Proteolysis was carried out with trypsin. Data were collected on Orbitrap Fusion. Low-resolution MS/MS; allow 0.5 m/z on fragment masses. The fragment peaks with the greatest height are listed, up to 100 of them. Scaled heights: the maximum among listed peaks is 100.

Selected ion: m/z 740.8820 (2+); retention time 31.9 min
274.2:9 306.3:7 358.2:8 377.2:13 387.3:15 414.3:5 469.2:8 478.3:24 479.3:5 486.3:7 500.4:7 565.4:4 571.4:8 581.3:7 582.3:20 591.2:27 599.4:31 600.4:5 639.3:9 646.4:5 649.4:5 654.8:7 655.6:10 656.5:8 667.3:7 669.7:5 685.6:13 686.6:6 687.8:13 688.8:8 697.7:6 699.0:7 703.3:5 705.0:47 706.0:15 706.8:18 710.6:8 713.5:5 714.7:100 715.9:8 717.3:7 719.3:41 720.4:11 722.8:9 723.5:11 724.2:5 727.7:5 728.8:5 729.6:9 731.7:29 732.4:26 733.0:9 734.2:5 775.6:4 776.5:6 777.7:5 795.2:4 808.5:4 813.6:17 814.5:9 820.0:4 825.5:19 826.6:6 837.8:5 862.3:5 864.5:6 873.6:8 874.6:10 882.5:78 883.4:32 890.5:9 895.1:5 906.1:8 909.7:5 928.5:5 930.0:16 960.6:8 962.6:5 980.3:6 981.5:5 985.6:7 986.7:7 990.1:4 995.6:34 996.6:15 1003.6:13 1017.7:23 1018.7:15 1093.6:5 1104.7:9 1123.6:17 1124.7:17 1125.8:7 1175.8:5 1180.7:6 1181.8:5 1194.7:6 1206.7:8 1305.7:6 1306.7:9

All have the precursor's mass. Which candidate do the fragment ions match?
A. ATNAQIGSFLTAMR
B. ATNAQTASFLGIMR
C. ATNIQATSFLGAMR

Choose A, ATNAQIGSFLTAMR. Compare the matched b and y ions: 20 for A, 10 for B and 10 for C.

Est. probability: 0.99
Peak assignments:
mz,ion
306.3,y2
358.2,b4
377.2,y3
469.2,b5-NH3
478.3,y4
479.3,y4+i
486.3,b5
571.4,a6
581.3,b6-H2O
582.3,b6-NH3
591.2,y5
599.4,b6
600.4,b6+i
639.3,b7-NH3
808.5,y7-NH3
825.5,y7
826.6,y7+i
864.5,y8-H2O
882.5,y8
883.4,y8+i
890.5,b9
985.6,b10-H2O
995.6,y9
996.6,y9+i
1003.6,b10
1104.7,b11
1123.6,y10
1175.8,b12
1194.7,y11
1306.7,b13